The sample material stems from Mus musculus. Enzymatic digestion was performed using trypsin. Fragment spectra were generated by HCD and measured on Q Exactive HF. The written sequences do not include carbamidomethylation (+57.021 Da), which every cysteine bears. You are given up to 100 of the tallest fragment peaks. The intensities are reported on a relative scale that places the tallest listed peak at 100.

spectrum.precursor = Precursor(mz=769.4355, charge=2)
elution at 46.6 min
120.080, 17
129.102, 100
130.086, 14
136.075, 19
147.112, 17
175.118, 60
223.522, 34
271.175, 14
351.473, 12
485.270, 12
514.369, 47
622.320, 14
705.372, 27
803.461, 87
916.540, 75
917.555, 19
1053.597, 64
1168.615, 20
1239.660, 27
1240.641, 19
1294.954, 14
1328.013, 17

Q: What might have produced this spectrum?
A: KAVADHLSSDLILR
Match probability: 0.99

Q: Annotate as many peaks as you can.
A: 175.118 [y(1)], 271.175 [y(2)-17], 485.270 [b(5)], 514.369 [y(4)], 622.320 [b(6)], 705.372 [y(13)(2+)], 803.461 [y(7)], 916.540 [y(8)], 1053.597 [y(9)], 1168.615 [y(10)], 1239.660 [y(11)]

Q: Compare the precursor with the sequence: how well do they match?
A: That is an error of -3.9 ppm, since the calculated m/z is 769.4385.

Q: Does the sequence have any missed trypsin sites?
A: Missed cleavages: 1; C-terminal to K1.

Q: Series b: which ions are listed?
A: b5 and b6.